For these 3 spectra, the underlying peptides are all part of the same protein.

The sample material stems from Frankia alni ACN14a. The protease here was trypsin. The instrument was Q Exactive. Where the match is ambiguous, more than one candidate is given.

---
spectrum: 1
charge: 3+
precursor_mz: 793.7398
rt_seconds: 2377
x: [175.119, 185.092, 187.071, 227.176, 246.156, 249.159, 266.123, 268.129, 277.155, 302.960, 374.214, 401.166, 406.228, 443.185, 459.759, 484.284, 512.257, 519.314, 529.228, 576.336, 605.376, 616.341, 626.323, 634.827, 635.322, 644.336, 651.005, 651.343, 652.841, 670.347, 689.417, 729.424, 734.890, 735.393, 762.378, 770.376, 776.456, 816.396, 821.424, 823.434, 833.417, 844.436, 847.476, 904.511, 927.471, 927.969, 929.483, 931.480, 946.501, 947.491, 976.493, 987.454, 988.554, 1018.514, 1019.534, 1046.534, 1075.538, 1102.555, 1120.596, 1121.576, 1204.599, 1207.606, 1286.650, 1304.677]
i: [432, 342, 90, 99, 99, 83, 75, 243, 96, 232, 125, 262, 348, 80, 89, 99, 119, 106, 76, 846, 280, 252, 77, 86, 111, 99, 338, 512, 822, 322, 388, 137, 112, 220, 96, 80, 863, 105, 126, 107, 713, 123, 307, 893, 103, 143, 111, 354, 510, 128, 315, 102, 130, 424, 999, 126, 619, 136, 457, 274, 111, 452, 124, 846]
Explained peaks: 406.23 (y4), 519.31 (y5), 576.34 (y6), 689.42 (y7), 776.46 (y8), 847.48 (y9), 904.51 (y10), 1019.53 (y11), 1120.60 (y12), 1207.61 (y13), 1304.68 (y14), 652.84 (y14 2+), 484.28 (b5), 670.35 (b7), 833.42 (b8), 946.50 (b9), 1075.54 (b10), 1102.56 (y12-H2O), 1286.65 (y14-H2O), 644.34 (y14-NH3 2+), 816.40 (b8-NH3), 929.48 (b9-NH3), 185.09 (internal-PS), 187.07 (internal-GE), 249.16 (internal-YI-CO), 277.16 (internal-YI), 401.17 (internal-PSTD), 529.23 (internal-PSTDGA)
Best hit: VKNAAGEYIEPSTDGASLGLSTAK
Certainty: 0.99

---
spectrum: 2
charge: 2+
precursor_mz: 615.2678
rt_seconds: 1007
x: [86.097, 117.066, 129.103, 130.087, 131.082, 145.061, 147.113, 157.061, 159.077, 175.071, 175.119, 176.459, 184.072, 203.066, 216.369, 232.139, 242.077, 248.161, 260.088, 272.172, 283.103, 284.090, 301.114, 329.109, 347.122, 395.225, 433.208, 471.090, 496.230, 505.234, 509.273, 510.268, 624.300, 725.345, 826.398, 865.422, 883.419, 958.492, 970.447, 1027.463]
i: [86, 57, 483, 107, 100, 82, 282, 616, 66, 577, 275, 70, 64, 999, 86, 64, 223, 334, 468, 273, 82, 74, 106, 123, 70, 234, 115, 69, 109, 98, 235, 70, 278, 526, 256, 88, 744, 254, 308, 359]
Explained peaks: 147.11 (y1), 248.16 (y2), 395.23 (y3), 509.27 (y4), 624.30 (y5), 725.35 (y6), 826.40 (y7), 883.42 (y8), 970.45 (y9), 1027.46 (y10), 203.07 (b2), 260.09 (b3), 347.12 (b4), 129.10 (y1-H2O), 130.09 (y1-NH3), 433.21 (y8-H2O 2+), 505.23 (y10-H2O 2+), 242.08 (b3-H2O), 329.11 (b4-H2O), 175.07 (a2), 117.07 (internal-GS-CO), 131.08 (internal-GT-CO), 145.06 (internal-GS), 159.08 (internal-GT)
Best hit: SDGSGTTDNFTK
Certainty: 0.99

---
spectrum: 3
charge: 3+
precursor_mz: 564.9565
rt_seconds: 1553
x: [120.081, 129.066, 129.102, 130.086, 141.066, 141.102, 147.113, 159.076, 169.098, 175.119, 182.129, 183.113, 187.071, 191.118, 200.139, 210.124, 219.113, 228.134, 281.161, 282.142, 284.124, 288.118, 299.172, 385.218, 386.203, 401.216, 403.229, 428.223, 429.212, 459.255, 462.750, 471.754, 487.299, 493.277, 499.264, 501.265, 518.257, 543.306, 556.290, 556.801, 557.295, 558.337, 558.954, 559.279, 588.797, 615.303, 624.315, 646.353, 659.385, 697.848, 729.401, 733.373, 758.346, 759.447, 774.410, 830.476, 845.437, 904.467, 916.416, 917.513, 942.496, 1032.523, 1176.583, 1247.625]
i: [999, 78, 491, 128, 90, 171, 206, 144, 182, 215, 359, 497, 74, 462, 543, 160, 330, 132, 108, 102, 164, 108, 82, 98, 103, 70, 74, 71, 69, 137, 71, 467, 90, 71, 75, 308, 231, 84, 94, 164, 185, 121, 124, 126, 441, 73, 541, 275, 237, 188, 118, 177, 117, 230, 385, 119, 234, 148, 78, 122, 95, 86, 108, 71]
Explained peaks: 147.11 (y1), 403.23 (y3), 518.26 (y4), 646.35 (y5), 830.48 (y7), 917.51 (y8), 459.26 (y8 2+), 1032.52 (y9), 1176.58 (y11), 588.80 (y11 2+), 1247.63 (y12), 624.32 (y12 2+), 697.85 (y13 2+), 733.37 (y14 2+), 228.13 (b2), 299.17 (b3), 129.10 (y1-H2O), 130.09 (y1-NH3), 385.22 (y3-H2O), 386.20 (y3-NH3), 615.30 (y12-H2O 2+), 210.12 (b2-H2O), 281.16 (b3-H2O), 282.14 (b3-NH3), 428.22 (b4-H2O), 429.21 (b4-NH3), 499.26 (b5-H2O), 556.29 (b6-H2O), 758.35 (b8-H2O), 916.42 (b10-H2O), 200.14 (a2), 558.95 (precursor-H2O 3+), 559.28 (precursor-NH3 3+), 129.07 (internal-AG), 141.07 (internal-SA-H2O), 159.08 (internal-SA), 191.12 (internal-AF-CO), 219.11 (internal-AF), 120.08 (Imm-F)
Best hit: QVAFAGSDSALKDQQK
Certainty: 0.99

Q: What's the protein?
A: Phosphate-binding protein (pstS, Q0RBM6).

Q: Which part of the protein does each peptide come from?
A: QVAFAGSDSALKDQQK (85-100), SDGSGTTDNFTK (177-188), VKNAAGEYIEPSTDGASLGLSTAK (249-272).

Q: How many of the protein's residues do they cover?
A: Coverage = 52/356 residues = 15%.